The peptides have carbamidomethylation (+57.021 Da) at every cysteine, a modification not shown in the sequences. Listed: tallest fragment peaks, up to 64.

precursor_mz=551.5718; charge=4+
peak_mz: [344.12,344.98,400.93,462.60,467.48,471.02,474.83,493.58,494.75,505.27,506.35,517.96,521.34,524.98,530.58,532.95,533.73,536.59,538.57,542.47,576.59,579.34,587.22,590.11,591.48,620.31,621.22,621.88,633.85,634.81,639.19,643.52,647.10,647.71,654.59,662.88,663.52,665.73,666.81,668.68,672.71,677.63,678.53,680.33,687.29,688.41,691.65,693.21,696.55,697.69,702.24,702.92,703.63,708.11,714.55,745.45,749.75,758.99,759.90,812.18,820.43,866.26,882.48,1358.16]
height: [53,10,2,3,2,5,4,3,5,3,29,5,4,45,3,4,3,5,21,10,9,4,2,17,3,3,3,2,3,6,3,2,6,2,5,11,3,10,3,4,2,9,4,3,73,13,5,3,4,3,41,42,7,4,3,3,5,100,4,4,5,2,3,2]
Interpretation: FVVKKPELVISYLPPGMASK
Assignment confidence: good
Mods: none; Formula: C105H171N23O26S; Calculated monoisotopic mass: 2202.2486 Da; Error: +4.3 ppm; Cleavages seen: 2 of 19; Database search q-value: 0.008; Source protein: General transcription factor II-I (GTF2I, P78347); Residues: 641-660; Precursor neutral mass: 2202.258 Da
Interpreted peaks:
* 758.99 = b13^2
* 687.29 = y7
* 344.12 = y7^2
* 702.92 = b12^2
* 506.35 = b13^3
* 590.11 = y6 or b16^3

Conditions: The sample is from Homo sapiens. For digestion, trypsin was used. Instrument | LTQ Orbitrap Velos. Low-resolution MS/MS; allow 0.5 m/z on fragment masses.